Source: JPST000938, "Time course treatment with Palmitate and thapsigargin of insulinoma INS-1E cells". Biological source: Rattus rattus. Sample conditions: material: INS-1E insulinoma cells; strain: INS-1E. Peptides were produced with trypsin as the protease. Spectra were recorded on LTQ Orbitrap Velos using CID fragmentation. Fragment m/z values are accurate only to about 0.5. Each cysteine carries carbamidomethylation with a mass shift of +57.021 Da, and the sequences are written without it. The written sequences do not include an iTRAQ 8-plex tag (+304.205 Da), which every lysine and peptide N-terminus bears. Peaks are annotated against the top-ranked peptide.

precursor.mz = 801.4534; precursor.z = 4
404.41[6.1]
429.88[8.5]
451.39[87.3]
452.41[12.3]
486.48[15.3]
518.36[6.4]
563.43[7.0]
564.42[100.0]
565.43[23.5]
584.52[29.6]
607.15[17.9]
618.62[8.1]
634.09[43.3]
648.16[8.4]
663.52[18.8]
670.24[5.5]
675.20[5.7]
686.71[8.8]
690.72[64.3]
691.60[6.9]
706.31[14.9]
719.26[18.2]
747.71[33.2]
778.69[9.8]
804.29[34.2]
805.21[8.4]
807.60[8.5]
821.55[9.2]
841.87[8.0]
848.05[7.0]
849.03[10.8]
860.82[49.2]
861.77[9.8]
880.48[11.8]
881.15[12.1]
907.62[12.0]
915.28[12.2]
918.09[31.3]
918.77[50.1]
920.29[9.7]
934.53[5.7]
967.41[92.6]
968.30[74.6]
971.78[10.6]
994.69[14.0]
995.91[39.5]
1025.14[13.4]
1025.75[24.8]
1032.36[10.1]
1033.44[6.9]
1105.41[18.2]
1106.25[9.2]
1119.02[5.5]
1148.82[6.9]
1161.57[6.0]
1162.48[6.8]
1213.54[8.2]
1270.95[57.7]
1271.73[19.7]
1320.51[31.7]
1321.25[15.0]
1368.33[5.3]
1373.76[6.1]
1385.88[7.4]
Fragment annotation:
451.39,y1+
564.42,y2+
663.52,y3+
778.69,y4+
907.62,y5+
994.69,y6+
404.41,b1+
518.36,b2+
429.88,b5++
971.78,b6+
486.48,b6++
584.52,b8++
634.09,b9++
690.72,b10++
719.26,b11++
747.71,b12++
804.29,b13++
860.82,b14++
918.09,b15++
967.41,b16++
1025.14,b17++
1105.41,b18++
1148.82,b19++
1213.54,b20++
1270.95,b21++
1320.51,b22++
452.41,y1+ isotope
565.43,y2+ isotope
Candidate: VNPSRLPVVIGGLLDVDCSEDVIK
Confidence in the match: secure, 99%
Mods: only the fixed ones
Molecular formula: C127[13C]14H240N36[15N]2O43S
Monoisotopic mass: 3201.7893 Da
Error: -1.5 ppm
Share of listed intensity explained: 64%
Cleavages seen: 20 of 23
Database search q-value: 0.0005
Measured neutral mass: 3201.784 Da
Residues whose order the peaks leave open: P3-R5, P7-V8